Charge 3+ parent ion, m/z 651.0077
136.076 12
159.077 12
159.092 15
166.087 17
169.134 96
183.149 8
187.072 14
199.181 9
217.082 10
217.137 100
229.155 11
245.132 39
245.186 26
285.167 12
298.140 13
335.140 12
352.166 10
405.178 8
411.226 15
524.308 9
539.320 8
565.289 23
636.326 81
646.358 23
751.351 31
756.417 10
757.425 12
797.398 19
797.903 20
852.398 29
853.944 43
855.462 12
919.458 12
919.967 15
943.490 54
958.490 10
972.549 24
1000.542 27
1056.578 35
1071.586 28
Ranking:
  IMIGPRFGGAVTDAGRWF (confidence 0.99)
Mods: none | Precursor error: +4.0 ppm | Intensity explained: 59% | Bonds covered: 10 of 17 | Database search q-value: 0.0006 | Taxon: Nitrospira moscoviensis | Order taken from the database: G4-A10, G15-R16
Assigned peaks:
159.077  int(DA-CO)
159.092  imm W
166.087  y(1)
187.072  int(DA)
217.082  int(TD)
217.137  a(2)
245.132  b(2)
285.167  int(AGR)
352.166  y(2)
565.289  y(4)
636.326  y(5)
751.351  y(6)
797.398  y(15)++
797.903  y(15)++ isotope
852.398  y(7)
853.944  y(16)++
855.462  b(8)-NH3
919.458  y(17)++
919.967  y(17)++ isotope
972.549  a(10)
1000.542  b(10)

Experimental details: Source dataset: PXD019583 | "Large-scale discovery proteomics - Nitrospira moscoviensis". Source species: Nitrospira moscoviensis. Conditions of this sample: strain: M-1; genome: NZ_CP011801.1; material: cells; medium: NOB mineral salts medium with nitrite; setting: membrane bioreactor, steady state; extract: membrane protein fraction (DDM solubilised). The protease used was chymotrypsin. Mass spectrometer used: Q Exactive.